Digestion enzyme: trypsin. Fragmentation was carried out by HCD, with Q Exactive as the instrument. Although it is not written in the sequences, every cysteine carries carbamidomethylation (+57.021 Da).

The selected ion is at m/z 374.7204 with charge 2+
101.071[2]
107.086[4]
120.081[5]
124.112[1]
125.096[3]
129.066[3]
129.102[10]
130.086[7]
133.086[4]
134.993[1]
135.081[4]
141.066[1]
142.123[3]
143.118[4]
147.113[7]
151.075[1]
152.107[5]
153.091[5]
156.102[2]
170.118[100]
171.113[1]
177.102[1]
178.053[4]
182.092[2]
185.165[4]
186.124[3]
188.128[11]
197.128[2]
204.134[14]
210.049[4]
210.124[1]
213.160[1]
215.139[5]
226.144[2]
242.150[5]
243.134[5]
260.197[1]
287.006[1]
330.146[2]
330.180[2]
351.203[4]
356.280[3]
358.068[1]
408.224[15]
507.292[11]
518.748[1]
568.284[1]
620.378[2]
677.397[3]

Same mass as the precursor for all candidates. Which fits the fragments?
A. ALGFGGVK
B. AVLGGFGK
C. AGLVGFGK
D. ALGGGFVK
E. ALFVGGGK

The answer is C. Count the b and y ions that match: 4 for A, 6 for B, 9 for C, 4 for D and 3 for E.

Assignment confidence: near certain, 99%
Labelled peaks: 147.113 [y1]; 204.134 [y2]; 351.203 [y3]; 408.224 [y4]; 507.292 [y5]; 620.378 [y6]; 677.397 [y7]; 129.066 [b2]; 242.150 [b3]; 129.102 [y1-H2O]; 130.086 [y1-NH3]; 186.124 [y2-H2O]; 101.071 [a2]; 120.081 [Imm-F]